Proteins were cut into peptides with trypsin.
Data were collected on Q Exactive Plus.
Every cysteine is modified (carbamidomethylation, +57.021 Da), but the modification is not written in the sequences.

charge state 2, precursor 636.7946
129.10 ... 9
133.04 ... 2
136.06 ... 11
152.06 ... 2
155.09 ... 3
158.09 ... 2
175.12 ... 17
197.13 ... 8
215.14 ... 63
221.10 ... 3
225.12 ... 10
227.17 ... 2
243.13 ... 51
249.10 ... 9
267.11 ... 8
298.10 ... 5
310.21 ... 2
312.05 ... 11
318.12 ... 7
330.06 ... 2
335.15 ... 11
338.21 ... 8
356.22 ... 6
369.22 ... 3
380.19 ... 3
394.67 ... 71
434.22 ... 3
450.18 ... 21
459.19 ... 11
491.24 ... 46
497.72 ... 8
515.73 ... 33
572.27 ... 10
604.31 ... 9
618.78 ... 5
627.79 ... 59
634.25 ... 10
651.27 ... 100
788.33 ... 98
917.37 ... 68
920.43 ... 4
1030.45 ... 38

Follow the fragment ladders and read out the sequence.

Precursor: m/z 636.7946; charge: 2+; neutral mass: 1271.575 Da.

Beginning at water plus a proton (19.018), read the y ions from the C-terminus:
y1 175.12: +156.10 = R
y2 335.15: +160.03 = C(+57.02)
y3 434.22: +99.07 = V
y4 491.24: +57.02 = G
y5 651.27: +160.03 = C(+57.02)
y6 788.33: +137.06 = H
y7 917.37: +129.04 = E
y8 1030.45: +113.08 = L/I
Mass difference, last y ion to MH+: 242.13 = possibly E + L/I, or K + N (order not shown)

For the b series, read from the N-terminus and start from a proton (1.007):
b2 243.13: +242.12 = possibly E + L/I, or K + N (order not shown)
b3 356.22: +113.09 = L/I

What the steps support is (242.12 Da)LEHCGVCR; they leave the rest open. L = Leu or Ile.

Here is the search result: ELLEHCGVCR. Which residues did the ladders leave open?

EL accounts for the 242.12 gap (calc. 242.127).
Calculated mass 1271.575 Da; observed 1271.575 Da.

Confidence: 0.99
Peak annotations:
y_1: 175.12
y_2: 335.15
y_3: 434.22
y_4: 491.24
y_5: 651.27
y_6: 788.33
y_6^2+: 394.67
y_7: 917.37
y_7^2+: 459.19
y_8: 1030.45
y_8^2+: 515.73
y_9^2+: 572.27
b_2: 243.13
b_3: 356.22
y_1-NH3: 158.09
y_2-NH3: 318.12
y_5-NH3: 634.25
y_7-H2O^2+: 450.18
b_2-H2O: 225.12
b_3-H2O: 338.21
b_5-H2O: 604.31
b_8-H2O: 920.43
a_2: 215.14
precursor-H2O^2+: 627.79
int LL: 227.17
int EH-H2O: 249.10
int EH: 267.11
int HC: 298.10
int LEH: 380.19
Imm-C(cam): 133.04